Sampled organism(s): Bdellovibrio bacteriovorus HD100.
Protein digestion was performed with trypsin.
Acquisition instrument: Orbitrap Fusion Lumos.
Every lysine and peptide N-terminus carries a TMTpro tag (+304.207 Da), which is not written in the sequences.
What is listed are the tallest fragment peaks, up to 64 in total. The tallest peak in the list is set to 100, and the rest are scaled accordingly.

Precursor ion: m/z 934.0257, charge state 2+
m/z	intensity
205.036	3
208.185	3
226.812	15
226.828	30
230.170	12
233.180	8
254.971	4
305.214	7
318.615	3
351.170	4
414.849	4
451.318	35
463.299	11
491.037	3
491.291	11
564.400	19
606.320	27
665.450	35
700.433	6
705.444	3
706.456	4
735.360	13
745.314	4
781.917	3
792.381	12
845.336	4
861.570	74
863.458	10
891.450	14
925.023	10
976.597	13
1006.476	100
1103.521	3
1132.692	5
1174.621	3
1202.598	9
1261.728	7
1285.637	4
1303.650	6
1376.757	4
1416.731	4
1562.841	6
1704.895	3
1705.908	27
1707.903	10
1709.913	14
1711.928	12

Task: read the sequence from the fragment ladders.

The neutral mass is 1866.037 Da for the 2+ precursor at m/z 934.0257.

y ions, from the C-terminus, starting at water plus a proton (19.018):
y1 451.318: +432.300 = K(+304.21)
y2 564.400: +113.082 = L/I
y3 665.450: +101.050 = T
y5 861.570: +196.120 = a gap, perhaps P + V
y6 976.597: +115.027 = D
y ion 1132.692: +156.095 = a gap, perhaps R, or G + V
y ion 1261.728: +129.036 = E
y ion 1376.757: +115.029 = D
What remains between the final y ion and the whole peptide (MH+)? 490.29 = W with the terminal +304.21

b ladder from the N-terminus, baseline proton = 1.007:
b1 491.291: +490.284 = W with the terminal +304.21
b2 606.320: +115.029 = D
b3 735.360: +129.040 = E
b4 792.381: +57.021 = G
b5 891.450: +99.069 = V
b6 1006.476: +115.026 = D
b7 1103.521: +97.045 = P
b8 1202.598: +99.077 = V
b9 1303.650: +101.052 = T
b10 1416.731: +113.081 = L/I
Step from the last b ion to MH+ less water: 432.30 = K(+304.21)

Record: peptide WDEGVDPVTLK, matched; mass 1866.038 Da, calculated. Note that the steps do not separate L from I.

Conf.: 0.99
Interpreted peaks: y1 = 451.318 | y2 = 564.400 | y3 = 665.450 | y5 = 861.570 | y6 = 976.597 | y8 = 1132.692 | y9 = 1261.728 | y10 = 1376.757 | b1 = 491.291 | b2 = 606.320 | b3 = 735.360 | b4 = 792.381 | b5 = 891.450 | b6 = 1006.476 | b7 = 1103.521 | b8 = 1202.598 | b9 = 1303.650 | b10 = 1416.731 | b9-H2O = 1285.637 | a1 = 463.299 | a5 = 863.458 | precursor-H2O^2 = 925.023 | tag ion = 305.214